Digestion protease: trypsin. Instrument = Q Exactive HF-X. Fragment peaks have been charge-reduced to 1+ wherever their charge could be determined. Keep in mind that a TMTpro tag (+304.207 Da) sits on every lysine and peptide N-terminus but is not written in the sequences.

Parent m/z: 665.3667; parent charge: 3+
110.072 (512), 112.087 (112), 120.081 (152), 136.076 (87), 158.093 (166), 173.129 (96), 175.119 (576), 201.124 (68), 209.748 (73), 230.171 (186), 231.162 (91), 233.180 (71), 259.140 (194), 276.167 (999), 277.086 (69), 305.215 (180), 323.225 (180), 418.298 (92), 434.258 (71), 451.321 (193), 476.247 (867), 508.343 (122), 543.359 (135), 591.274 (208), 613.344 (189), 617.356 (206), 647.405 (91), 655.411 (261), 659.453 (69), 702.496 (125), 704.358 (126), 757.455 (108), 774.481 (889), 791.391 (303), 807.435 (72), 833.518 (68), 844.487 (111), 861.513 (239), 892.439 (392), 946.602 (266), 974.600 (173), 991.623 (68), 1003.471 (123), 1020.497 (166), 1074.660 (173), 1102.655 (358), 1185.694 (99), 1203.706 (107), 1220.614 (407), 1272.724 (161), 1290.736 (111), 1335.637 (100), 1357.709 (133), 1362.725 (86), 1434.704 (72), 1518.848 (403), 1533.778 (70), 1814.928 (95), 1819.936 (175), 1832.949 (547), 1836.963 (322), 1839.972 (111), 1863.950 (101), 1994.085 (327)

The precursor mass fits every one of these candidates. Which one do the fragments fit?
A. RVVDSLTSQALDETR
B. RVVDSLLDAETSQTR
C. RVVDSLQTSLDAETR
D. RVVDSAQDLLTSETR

C, i.e. RVVDSLQTSLDAETR.

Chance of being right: 0.99
Fragment annotation: [(112.09, "immonium R-NH3"), (158.09, "y1-NH3+"), (173.13, "int(SL-CO)"), (175.12, "y1+"), (201.12, "int(SL)"), (231.16, "b1++"), (259.14, "y2-NH3+"), (276.17, "y2+"), (305.22, "tag ion"), (476.25, "y4+"), (543.36, "b2-NH3+"), (591.27, "y5+"), (659.45, "b3+"), (704.36, "y6+"), (757.46, "b4-NH3+"), (774.48, "b4+"), (791.39, "y7+"), (833.52, "a5+"), (844.49, "b5-NH3+"), (861.51, "b5+"), (892.44, "y8+"), (946.60, "a6+"), (974.60, "b6+"), (1003.47, "y9-NH3+"), (1020.50, "y9+"), (1074.66, "a7+"), (1102.66, "b7+"), (1185.69, "b8-H2O+"), (1203.71, "b8+"), (1220.61, "y11+"), (1272.72, "b9-H2O+"), (1290.74, "b9+"), (1335.64, "y12+"), (1434.70, "y13+"), (1518.85, "b11+"), (1533.78, "y14+"), (1994.09, "prec+")]